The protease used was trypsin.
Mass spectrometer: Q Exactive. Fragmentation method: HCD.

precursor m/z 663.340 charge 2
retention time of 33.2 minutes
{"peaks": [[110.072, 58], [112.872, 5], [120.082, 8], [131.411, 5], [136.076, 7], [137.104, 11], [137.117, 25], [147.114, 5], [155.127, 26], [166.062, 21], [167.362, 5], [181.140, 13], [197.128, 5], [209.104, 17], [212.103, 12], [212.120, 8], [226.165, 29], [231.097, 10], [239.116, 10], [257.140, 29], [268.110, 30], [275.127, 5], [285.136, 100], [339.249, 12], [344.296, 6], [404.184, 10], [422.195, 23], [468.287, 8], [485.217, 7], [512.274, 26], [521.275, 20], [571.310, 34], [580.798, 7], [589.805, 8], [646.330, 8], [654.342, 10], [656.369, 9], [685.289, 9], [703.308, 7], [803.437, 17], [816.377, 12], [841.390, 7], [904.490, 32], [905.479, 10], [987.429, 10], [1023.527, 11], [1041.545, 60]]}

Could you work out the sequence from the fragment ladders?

The neutral mass of the precursor (m/z 663.340, 2+) is 1324.665 Da.

y fragments, read from the C-terminus, starting with one water and one proton (19.018):
y1 155.127: +136.109 = K(+8.01)
y2 226.165: +71.038 = A
y3 339.249: +113.084 = L/I
y4 468.287: +129.038 = E
y6 656.369: +188.082 = possibly S + T (order not shown)
y7 803.437: +147.068 = F
y8 904.490: +101.053 = T
y9 1041.545: +137.055 = H
MH+ exceeds the last y ion by 284.13, corresponding to possibly F + H (order not shown)

b ladder (N-terminus first), start = proton (1.007):
b2 285.136: +284.129 = possibly F + H (order not shown)
b3 422.195: +137.059 = H
b 987.429: +565.234 = an unassigned stretch
Last b -> MH+ - H2O (whole peptide): 320.23 = an unassigned stretch

That gives [284.129]HTF[188.082]ELAK(+8); these steps do not settle the rest. L = Leu or Ile.

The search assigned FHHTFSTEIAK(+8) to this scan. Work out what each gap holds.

Gap 284.129 -> FH (284.127)
Gap 188.082 -> ST (188.080)
Peptide mass: 1324.666 Da (calculated).

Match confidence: almost certain
Labelled peaks: 110.07 [imm H], 120.08 [imm F], 137.12 [y1-H2O+], 155.13 [y1+], 226.17 [y2+], 231.10 [internal-TE], 239.12 [internal-HT], 257.14 [a2+], 275.13 [internal-HH], 285.14 [b2+], 339.25 [y3+], 404.18 [b3-H2O+], 422.20 [b3+], 468.29 [y4+], 485.22 [b8-H2O++], 512.27 [y9-H2O++], 521.28 [y9++], 580.80 [y10-H2O++], 589.81 [y10++], 654.34 [p-H2O++], 656.37 [y6+], 803.44 [y7+], 904.49 [y8+], 987.43 [b8+], 1023.53 [y9-H2O+], 1041.55 [y9+]